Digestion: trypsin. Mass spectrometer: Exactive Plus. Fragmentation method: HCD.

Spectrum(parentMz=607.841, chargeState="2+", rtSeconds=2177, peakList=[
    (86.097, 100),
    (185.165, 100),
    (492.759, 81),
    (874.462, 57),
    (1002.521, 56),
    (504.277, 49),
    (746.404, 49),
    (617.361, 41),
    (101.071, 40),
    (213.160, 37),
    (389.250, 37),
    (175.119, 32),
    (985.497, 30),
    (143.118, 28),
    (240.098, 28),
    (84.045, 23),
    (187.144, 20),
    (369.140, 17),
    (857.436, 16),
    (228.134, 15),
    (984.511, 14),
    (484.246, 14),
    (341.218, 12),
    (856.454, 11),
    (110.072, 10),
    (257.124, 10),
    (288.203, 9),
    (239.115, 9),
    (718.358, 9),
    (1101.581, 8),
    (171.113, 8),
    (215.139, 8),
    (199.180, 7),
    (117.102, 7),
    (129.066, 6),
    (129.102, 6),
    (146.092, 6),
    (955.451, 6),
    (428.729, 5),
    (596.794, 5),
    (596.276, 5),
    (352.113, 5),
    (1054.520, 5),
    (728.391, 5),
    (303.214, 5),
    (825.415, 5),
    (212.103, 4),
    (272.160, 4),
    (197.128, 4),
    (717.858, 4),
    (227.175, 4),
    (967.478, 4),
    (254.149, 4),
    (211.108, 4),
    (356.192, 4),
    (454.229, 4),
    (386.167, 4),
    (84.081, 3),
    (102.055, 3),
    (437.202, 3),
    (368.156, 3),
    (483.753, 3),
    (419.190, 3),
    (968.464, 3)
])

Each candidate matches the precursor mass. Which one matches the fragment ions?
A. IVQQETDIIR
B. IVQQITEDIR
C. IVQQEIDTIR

Answer: C
Per candidate, the matched b and y ions number 9 for A, 8 for B and 11 for C.

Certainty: 99%
Peak labels: 84.045 = imm(E-H2O); 86.097 = imm(L/I); 101.071 = imm(Q); 102.055 = imm(E); 175.119 = y(1); 185.165 = a(2); 187.144 = int. TI-CO; 197.128 = int. TI-H2O; 213.160 = b(2); 215.139 = int. TI; 228.134 = int. VQ; 257.124 = int. QQ; 288.203 = y(2); 341.218 = b(3); 356.192 = int. VQQ; 368.156 = int. QQE-H2O; 386.167 = int. QQE; 389.250 = y(3); 428.729 = y(7)-H2O²⁺; 492.759 = y(8)-H2O²⁺; 504.277 = y(4); 617.361 = y(5); 728.391 = y(6)-H2O; 746.404 = y(6); 856.454 = y(7)-H2O; 857.436 = y(7)-NH3; 874.462 = y(7); 984.511 = y(8)-H2O; 985.497 = y(8)-NH3; 1002.521 = y(8); 1101.581 = y(9)